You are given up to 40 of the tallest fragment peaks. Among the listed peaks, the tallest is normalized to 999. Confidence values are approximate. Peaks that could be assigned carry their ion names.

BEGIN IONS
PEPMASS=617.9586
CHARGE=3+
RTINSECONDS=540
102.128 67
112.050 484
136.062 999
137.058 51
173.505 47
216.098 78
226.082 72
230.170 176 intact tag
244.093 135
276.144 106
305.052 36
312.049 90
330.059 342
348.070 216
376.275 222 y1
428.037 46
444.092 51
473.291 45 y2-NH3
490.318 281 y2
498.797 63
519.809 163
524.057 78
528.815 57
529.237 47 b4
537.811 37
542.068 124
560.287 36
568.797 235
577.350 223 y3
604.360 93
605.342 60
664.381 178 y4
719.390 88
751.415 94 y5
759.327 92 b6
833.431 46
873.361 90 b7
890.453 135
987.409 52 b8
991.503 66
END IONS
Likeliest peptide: ERENTENNNSSSNK(+229.16)
ID confidence: very high
Molecular formula: C68[13C]4H119N24[15N]O32 | Monoisotopic mass: 1850.8558 Da | Error: -1.0 ppm | Explained intensity: 27% | Bond coverage: 9 of 13 | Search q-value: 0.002

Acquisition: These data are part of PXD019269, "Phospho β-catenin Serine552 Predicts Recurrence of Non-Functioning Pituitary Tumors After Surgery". organism=Homo sapiens. Sample details: material: pituitary tumour tissue; clinical group: non-functioning pituitary tumour; extract: TiO2 phosphopeptide enrichment; tmt channels: non-invasive/non-recurrent (126), invasive (127, 129), recurrent (130); fraction: bRPLC fraction 10. Cleaved with trypsin. MS2 spectra: HCD, acquired on LTQ Orbitrap.